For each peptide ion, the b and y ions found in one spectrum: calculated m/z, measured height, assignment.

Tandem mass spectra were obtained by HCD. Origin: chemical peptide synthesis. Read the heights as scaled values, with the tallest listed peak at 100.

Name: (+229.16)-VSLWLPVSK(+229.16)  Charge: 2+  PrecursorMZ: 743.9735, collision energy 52
329.239/52.0 [b1]
376.276/13.0 [y1]
416.271/100.0 [b2]
463.308/21.0 [y2]
529.355/37.0 [b3]
562.376/5.0 [y3]
659.429/14.0 [y4]
715.434/8.0 [b4]
772.513/2.0 [y5]
828.518/1.0 [b5]

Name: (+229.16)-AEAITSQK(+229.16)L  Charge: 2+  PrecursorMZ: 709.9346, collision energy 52
301.207/45.0 [b1]
403.253/4.0 [y5++]
430.250/100.0 [b2]
489.360/6.0 [y2]
501.287/54.0 [b3]
614.371/13.0 [b4]
617.418/2.0 [y3]
704.450/2.0 [y4]
715.419/4.0 [b5]
802.451/1.0 [b6]
805.498/1.0 [y5]

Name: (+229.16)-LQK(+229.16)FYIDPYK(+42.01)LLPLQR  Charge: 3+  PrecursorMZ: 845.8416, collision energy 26
175.119/2.0 [y1]
343.254/1.0 [b1]
414.789/1.0 [b3++]
488.323/3.0 [b4++]
513.314/7.0 [y4]
569.855/7.0 [b5++]
585.356/5.0 [y9++]
626.398/12.0 [y5]
642.869/1.0 [y10++]
683.910/100.0 [b7++]
732.437/1.0 [b8++]
739.482/3.0 [y6]
813.968/3.0 [b9++]
899.021/5.0 [b10++]
909.588/1.0 [y7]
955.563/5.0 [b11++]
1012.105/5.0 [b12++]
1097.135/1.0 [y15++]
1169.704/21.0 [y9]
1284.731/2.0 [y10]
1366.813/2.0 [b7]

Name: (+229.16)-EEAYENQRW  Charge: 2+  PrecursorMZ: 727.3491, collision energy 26
205.097/6.0 [y1]
359.213/30.0 [b1]
361.198/4.0 [y2]
488.255/34.0 [b2]
489.257/12.0 [y3]
559.292/29.0 [b3]
603.300/41.0 [y4]
625.304/100.0 [b8++]
722.356/54.0 [b4]
732.342/13.0 [y5]
851.398/82.0 [b5]
895.406/17.0 [y6]
965.441/24.0 [b6]
966.443/48.0 [y7]
1093.500/22.0 [b7]
1095.485/38.0 [y8]

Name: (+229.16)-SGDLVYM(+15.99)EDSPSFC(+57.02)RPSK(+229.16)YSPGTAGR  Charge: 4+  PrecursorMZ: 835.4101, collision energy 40
175.119/19.0 [y1]
232.140/2.0 [y2]
303.178/4.0 [y3]
317.202/5.0 [b1]
374.224/3.0 [b2]
461.247/3.0 [y5]
489.251/100.0 [b3]
502.618/1.0 [y12+++]
555.961/2.0 [y13+++]
558.299/13.0 [y6]
583.330/3.0 [y9++]
602.335/91.0 [b4]
604.984/2.0 [y14+++]
626.846/1.0 [y10++]
645.331/7.0 [y7]
666.346/18.0 [y16+++]
675.372/17.0 [y11++]
695.356/35.0 [y17+++]
701.403/89.0 [b5]
733.699/3.0 [y18+++]
753.423/2.0 [y12++]
776.713/4.0 [y19+++]
808.395/6.0 [y8]
833.438/5.0 [y13++]
864.466/28.0 [b6]
906.972/2.0 [y14++]
950.488/8.0 [y15++]
999.015/28.0 [y16++]
1011.502/3.0 [b7]
1042.531/45.0 [y17++]
1100.044/12.0 [y18++]
1140.544/2.0 [b8]
1164.566/11.0 [y19++]
1349.737/8.0 [y11]

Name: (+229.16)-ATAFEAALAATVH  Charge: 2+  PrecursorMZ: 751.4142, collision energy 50
156.077/100.0 [y1]
255.145/6.0 [y2]
301.207/20.0 [b1]
402.255/25.0 [b2]
473.292/50.0 [b3]
620.361/41.0 [b4]
749.403/73.0 [b5]
820.440/41.0 [b6]
891.477/22.0 [b7]
1004.561/2.0 [b8]